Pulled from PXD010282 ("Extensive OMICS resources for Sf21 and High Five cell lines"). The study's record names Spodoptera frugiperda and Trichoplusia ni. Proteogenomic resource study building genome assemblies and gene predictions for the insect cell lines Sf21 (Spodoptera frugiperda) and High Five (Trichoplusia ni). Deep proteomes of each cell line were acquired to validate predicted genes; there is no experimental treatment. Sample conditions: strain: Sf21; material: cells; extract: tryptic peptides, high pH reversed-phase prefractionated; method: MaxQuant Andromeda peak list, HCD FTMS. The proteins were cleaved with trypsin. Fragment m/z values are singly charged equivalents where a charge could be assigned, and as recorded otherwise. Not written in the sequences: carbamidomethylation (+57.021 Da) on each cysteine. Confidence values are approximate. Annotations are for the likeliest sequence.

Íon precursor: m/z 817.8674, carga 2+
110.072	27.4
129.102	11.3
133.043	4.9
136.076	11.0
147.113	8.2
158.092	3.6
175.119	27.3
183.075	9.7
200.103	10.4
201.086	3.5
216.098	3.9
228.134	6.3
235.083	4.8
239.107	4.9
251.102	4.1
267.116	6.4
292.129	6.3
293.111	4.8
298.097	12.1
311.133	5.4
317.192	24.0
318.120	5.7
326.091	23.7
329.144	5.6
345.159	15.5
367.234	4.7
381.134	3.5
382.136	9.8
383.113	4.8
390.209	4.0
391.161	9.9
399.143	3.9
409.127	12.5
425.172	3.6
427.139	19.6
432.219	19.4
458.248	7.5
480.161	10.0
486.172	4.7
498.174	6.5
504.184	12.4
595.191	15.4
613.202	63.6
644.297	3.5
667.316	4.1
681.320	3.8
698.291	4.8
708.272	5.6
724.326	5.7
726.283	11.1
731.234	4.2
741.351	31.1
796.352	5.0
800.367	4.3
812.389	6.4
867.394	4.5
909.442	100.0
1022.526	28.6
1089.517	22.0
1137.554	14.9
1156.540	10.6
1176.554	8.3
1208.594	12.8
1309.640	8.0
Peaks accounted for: 175.119 [y1] | 317.192 [y3] | 432.219 [y4] | 644.297 [y6] | 741.351 [y7] | 812.389 [y8] | 909.442 [y9] | 1022.526 [y10] | 1137.554 [y11] | 1208.594 [y12] | 1309.640 [y13] | 326.091 [b2] | 427.139 [b3] | 498.174 [b4] | 613.202 [b5] | 726.283 [b6] | 158.092 [y1-17] | 724.326 [y7-17] | 409.127 [b3-18] | 480.161 [b4-18] | 595.191 [b5-18] | 708.272 [b6-18] | 298.097 [a2] | 399.143 [a3] | 698.291 [a6] | 110.072 [H immonium] | 133.043 [C(cam) immonium]
Likeliest peptide: [+27.9949]-CHTADLPAPPDDAAR, 0.90
Mods: formylation on the N-terminus
Theoretical neutral mass: 1633.7155 Da
Error: +2.9 ppm
Bonds covered: 11 of 14
Precursor neutral mass: 1633.720 Da
Order not shown by the fragments: C1-H2, P10-D11